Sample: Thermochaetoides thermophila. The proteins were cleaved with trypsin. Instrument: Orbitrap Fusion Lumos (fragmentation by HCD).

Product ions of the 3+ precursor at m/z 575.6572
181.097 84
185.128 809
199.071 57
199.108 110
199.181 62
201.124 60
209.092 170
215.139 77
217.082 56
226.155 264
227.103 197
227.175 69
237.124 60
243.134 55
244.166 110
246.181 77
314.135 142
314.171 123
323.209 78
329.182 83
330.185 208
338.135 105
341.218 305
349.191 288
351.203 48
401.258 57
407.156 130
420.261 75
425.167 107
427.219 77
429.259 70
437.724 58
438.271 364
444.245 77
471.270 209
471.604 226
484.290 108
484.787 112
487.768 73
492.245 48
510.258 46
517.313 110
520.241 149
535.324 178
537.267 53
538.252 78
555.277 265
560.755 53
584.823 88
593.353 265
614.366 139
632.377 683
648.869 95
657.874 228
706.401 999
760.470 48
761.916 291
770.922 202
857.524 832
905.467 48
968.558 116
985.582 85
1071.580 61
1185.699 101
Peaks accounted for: b2 = 185.128 | internal ES-H2O = 199.071 | internal EP-CO = 199.108 | internal SL = 201.124 | internal EP-H2O = 209.092 | internal IE-CO = 215.139 | internal ES = 217.082 | y2-H2O = 226.155 | internal EP = 227.103 | internal IE = 243.134 | y2 = 244.166 | internal PES = 314.135 | b3 = 314.171 | y3-H2O = 323.209 | internal SLQ = 329.182 | y3 = 341.218 | y4-H2O = 420.261 | internal PESL = 427.219 | y4 = 438.271 | y13³⁺ = 471.270 | y13³⁺+i = 471.604 | y9-NH3²⁺ = 484.787 | internal PKPPP = 517.313 | y5 = 535.324 | internal PESLQ = 555.277 | y11²⁺ = 593.353 | internal PKPPPP = 614.366 | y6 = 632.377 | y12-H2O²⁺ = 648.869 | y12²⁺ = 657.874 | y13²⁺ = 706.401 | y7 = 760.470 | y14-H2O²⁺ = 761.916 | y14²⁺ = 770.922 | y8 = 857.524 | y9-NH3 = 968.558 | y9 = 985.582 | y11 = 1185.699
Plausible peptides:
- AIEPESLQPKPPPPPK	0.99
Modifications: none; Elemental formula: C80H129N19O23; Matched intensity: 78%; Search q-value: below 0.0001; From protein: MOZ protein represents a chromatin-associated acetyltransferase (CTHT_0027070, G0S6W1); Residues: 86-101; Measured neutral mass: 1723.950 Da